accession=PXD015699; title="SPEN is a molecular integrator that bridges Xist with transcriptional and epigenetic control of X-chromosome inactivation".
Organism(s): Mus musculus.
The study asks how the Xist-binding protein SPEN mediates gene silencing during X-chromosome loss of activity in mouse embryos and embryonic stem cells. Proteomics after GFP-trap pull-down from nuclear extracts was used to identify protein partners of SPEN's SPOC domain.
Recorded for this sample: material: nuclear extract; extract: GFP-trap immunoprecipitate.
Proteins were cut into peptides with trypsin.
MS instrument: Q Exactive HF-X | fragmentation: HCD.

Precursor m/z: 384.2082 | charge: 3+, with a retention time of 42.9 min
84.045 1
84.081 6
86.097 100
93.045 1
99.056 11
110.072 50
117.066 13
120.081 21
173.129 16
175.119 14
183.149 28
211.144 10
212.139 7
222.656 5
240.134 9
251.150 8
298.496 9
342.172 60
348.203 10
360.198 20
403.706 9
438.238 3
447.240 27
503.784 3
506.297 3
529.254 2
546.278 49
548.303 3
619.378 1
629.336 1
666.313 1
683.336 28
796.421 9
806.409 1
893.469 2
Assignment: GSLPLHWANR
Est. probability: 99%
Mods: none
Molecular formula: C52H79N17O13
Monoisotopic mass: 1149.6043 Da
Error: -1.3 ppm
Share of listed intensity explained: 84%
Bond coverage: 7 of 9
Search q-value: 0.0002
Measured neutral mass: 1149.603 Da
Peak annotations:
86.097: immonium L/I
110.072: immonium H
117.066: a(2)
175.119: y(1)
183.149: internal-LP-CO
211.144: internal-LP
240.134: b(3)-H2O
251.150: internal-LH
298.496: y(7)^3+
342.172: y(5)^2+
348.203: internal-PLH
360.198: y(3)
447.240: y(7)^2+
503.784: y(8)^2+
529.254: y(4)-NH3
546.278: y(4)
666.313: y(5)-NH3
683.336: y(5)
796.421: y(6)
893.469: y(7)